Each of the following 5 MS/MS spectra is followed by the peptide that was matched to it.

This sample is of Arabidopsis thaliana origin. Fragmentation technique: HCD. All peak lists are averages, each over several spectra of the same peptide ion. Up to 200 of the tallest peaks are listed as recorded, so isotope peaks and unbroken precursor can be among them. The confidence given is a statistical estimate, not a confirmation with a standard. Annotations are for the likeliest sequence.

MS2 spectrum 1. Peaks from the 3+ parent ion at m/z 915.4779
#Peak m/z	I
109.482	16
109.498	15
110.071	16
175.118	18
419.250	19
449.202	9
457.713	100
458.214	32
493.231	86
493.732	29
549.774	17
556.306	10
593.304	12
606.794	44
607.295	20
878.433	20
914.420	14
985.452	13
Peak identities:
* 110.071 = imm H
* 175.118 = y1
* 419.250 = b1
* 449.202 = b6-NH3++
* 457.713 = b6++
* 458.214 = b6++ M+1
* 493.231 = b7++
* 493.732 = b7++ M+1
* 549.774 = b8++
* 556.306 = b2
* 593.304 = y5
* 606.794 = b9++
* 607.295 = b9++ M+1
* 878.433 = y8
* 985.452 = b7
Peptide call: (itraq8)-NHGGEDAINVIIESLGVESSMIR (confidence 90%)

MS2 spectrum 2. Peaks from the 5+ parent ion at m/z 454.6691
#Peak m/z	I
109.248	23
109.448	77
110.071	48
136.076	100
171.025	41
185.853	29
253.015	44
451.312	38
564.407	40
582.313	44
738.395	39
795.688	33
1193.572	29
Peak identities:
* 110.071 = imm H
* 136.076 = imm Y
* 451.312 = y1
* 564.407 = y2
* 582.313 = b3
* 738.395 = b5
Peptide call: (itraq8)-YGGVGAAIEYAVLHLK(itraq8) (confidence 90%)

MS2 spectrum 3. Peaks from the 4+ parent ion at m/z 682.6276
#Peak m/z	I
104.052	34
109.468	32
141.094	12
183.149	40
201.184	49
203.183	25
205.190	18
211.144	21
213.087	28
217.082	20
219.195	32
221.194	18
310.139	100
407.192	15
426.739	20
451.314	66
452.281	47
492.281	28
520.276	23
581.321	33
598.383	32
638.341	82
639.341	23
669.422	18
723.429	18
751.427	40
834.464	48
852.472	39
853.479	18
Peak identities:
* 104.052 = imm M
* 183.149 = int(PI-CO)
* 211.144 = int(PI)
* 213.087 = int(PD)
* 217.082 = int(SE)
* 310.139 = int(PPD)
* 407.192 = int(PPDP)
* 451.314 = y1
* 452.281 = b1
* 520.276 = int(PPDPI)
* 581.321 = b2
* 598.383 = y2
* 638.341 = b3
* 639.341 = b3 M+1
* 669.422 = y3
* 723.429 = a4
* 751.427 = b4
* 834.464 = b5-H2O
* 852.472 = b5
* 853.479 = b5 M+1
Peptide call: (itraq8)-FEGITMAPPDPILGVSEAFK(itraq8) (confidence 90%)

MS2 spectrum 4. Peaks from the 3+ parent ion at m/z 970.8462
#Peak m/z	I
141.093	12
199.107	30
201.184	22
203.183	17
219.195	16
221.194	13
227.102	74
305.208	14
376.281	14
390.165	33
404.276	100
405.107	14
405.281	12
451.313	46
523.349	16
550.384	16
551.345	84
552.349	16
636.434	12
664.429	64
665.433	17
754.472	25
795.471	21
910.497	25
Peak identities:
* 199.107 = int(PE-CO)
* 227.102 = int(PE)
* 305.208 = whole tag
* 376.281 = a1
* 390.165 = int(PEY)
* 404.276 = b1
* 405.107 = int(C(cam)ED)
* 405.281 = b1 M+1
* 451.313 = y1
* 523.349 = a2
* 550.384 = y2
* 551.345 = b2
* 552.349 = b2 M+1
* 636.434 = a3
* 664.429 = b3
* 665.433 = b3 M+1
* 754.472 = y4
* 795.471 = b4
* 910.497 = b5
Peptide call: (itraq8)-VFIMDNC(cam)EDIIPEYLGFVK(itraq8) (confidence 90%)

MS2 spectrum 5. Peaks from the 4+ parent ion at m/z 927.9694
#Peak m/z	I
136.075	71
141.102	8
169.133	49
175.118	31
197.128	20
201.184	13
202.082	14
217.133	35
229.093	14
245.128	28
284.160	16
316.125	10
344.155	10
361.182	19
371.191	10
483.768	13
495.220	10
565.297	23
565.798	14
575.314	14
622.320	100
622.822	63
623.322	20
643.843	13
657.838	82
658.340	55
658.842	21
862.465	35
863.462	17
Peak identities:
* 136.075 = imm Y
* 169.133 = int(PV-CO)
* 175.118 = y1
* 197.128 = int(PV)
* 202.082 = int(SN)
* 217.133 = int(PF-CO)
* 229.093 = int(NN)
* 245.128 = int(PF)
* 284.160 = int(PVS)
* 316.125 = int(SNN)
* 344.155 = y3-NH3
* 361.182 = y3
* 483.768 = b6++
* 565.297 = b7++
* 565.798 = b7++ M+1
* 575.314 = y5
* 622.320 = b8++
* 622.822 = b8++ M+1
* 623.322 = b8++ M+2
* 657.838 = b9++
* 658.340 = b9++ M+1
* 658.842 = b9++ M+2
* 862.465 = y8
* 863.462 = y8 M+1
Peptide call: (itraq8)-YRPSSAYNAPFYTTNGGAPVSNNISSLTIGER (confidence 90%)